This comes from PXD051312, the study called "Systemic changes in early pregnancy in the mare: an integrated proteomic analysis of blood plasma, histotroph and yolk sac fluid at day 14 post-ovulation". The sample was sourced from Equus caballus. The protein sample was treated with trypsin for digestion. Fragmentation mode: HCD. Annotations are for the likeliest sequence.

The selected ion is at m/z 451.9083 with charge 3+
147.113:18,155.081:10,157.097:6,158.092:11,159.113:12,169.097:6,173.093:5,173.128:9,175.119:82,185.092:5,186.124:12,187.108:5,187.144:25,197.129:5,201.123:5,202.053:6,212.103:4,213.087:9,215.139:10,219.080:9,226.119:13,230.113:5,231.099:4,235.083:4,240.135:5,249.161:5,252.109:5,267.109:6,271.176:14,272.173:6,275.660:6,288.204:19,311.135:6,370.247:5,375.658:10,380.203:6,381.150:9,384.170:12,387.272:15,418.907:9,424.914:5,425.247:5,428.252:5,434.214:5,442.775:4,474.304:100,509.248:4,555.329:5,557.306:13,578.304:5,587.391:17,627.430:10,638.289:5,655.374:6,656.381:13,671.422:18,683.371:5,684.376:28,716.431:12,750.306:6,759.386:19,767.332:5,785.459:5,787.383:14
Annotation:
* 175.12 = y1
* 288.20 = y2
* 387.27 = y3
* 474.30 = y4
* 587.39 = y5
* 716.43 = y6
* 380.20 = b3
* 509.25 = b4
* 638.29 = b5
* 767.33 = b6
* 384.17 = b6^2
* 158.09 = y1-NH3
* 271.18 = y2-NH3
* 370.25 = y3-NH3
* 226.12 = b2-NH3
* 311.14 = b5-NH3^2
* 750.31 = b6-NH3
* 375.66 = b6-NH3^2
* 159.11 = int. SV-CO
* 169.10 = int. SV-H2O
* 173.13 = int. IS-CO
* 187.11 = int. SV
* 201.12 = int. IS
* 252.11 = int. NH
* 267.11 = int. HE
* 381.15 = int. NHE
Proposed sequence: KNHEEEISVLR, 0.99
Monoisotopic mass: 1352.7048 Da; Error: -1.3 ppm; Intensity explained: 55%; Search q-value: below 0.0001; Precursor neutral mass: 1352.703 Da; Order not fixed by the main ion series: K1-H3